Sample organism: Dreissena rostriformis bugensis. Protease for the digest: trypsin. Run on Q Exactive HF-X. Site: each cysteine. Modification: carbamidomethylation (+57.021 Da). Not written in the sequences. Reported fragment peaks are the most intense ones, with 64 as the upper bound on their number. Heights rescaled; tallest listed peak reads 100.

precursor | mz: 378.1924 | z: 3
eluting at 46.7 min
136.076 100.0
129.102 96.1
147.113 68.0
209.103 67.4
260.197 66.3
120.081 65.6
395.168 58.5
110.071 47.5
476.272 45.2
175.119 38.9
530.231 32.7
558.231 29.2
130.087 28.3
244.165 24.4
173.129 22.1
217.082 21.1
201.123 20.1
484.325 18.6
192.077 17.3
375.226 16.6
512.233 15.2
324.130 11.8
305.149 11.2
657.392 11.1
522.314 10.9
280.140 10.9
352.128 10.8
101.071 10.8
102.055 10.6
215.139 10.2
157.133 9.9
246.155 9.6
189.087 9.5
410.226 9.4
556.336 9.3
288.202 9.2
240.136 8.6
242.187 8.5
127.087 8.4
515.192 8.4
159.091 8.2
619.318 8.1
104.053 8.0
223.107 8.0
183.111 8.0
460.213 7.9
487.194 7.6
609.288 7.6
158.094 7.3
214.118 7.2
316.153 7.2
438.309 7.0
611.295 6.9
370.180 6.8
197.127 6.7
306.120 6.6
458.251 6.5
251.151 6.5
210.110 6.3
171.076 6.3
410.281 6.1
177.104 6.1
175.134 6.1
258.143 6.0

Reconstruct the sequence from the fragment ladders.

The neutral mass is 1131.555 Da for the 3+ precursor at m/z 378.1924.

With water plus a proton (19.018) as the starting point, the y ladder from the C-terminus reads:
y1 147.113: +128.095 = K
y2 260.197: +113.084 = L/I
y3 375.226: +115.029 = D
y4 476.272: +101.046 = T
The gap from the last y ion to the whole peptide (MH+) is 656.29, which corresponds to a gap, not read here

The b-ion series, read from the N-terminus, with a start of 1.007 (one proton):
b2 209.103: +208.096 = a gap that may be A + H (this step gives no order)
b3 280.140: +71.037 = A
b4 395.168: +115.028 = D
b5 558.231: +163.063 = Y

Across the two ladders, b 558.231 to the complement of y 476.272: 99.07 = V

From these steps alone: (208.096 Da)ADYVTDLK. Any L could be I.

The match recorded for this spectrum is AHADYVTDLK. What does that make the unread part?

Gap 208.096 -> AH (208.096)
The whole peptide comes to 1131.556 Da, against 1131.555 measured.

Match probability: 99%
Fragment assignments: 147.113: y1; 260.197: y2; 375.226: y3; 476.272: y4; 209.103: b2; 280.140: b3; 395.168: b4; 558.231: b5; 129.102: y1-18; 130.087: y1-17; 242.187: y2-18; 173.129: internal VT-28; 183.111: internal VT-18; 189.087: internal TD-28; 201.123: internal VT; 217.082: internal TD; 316.153: internal VTD; 324.130: internal HAD; 487.194: internal HADY; 110.071: immonium H; 136.076: immonium Y